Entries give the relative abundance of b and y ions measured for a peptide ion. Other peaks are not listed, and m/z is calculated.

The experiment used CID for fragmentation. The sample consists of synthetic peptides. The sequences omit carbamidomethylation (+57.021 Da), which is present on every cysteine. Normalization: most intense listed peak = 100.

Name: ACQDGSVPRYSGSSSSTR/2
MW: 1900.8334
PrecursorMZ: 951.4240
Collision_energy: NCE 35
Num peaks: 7
592.7864 3 y11 2+
681.3162 1 y7
714.3473 100 y14 2+
768.3483 2 y8
771.8608 1 y15 2+
835.8901 2 y16 2+
931.4116 4 y9

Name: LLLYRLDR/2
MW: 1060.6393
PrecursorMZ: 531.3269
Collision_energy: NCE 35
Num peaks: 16
175.1190 31 y1
227.1754 12 b2
290.1459 2 y2
340.2595 4 b3
361.7008 4 y5 2+
386.7576 2 b6 2+
403.2299 16 y3
418.2429 11 y6 2+
474.7849 9 y7 2+
503.3228 8 b4
559.3311 4 y4
659.4239 8 b5
722.3944 2 y5
772.5080 2 b6
835.4785 3 y6
887.5349 100 b7

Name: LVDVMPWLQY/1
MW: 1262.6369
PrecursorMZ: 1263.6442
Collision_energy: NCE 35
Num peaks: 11
423.2238 2 y3
558.2956 2 b5
609.3031 5 y4
655.3484 1 b6
706.3559 100 y5
837.3964 25 y6
841.4277 10 b7
936.4648 9 y7
954.5117 43 b8
1051.4917 4 y8
1082.5703 49 b9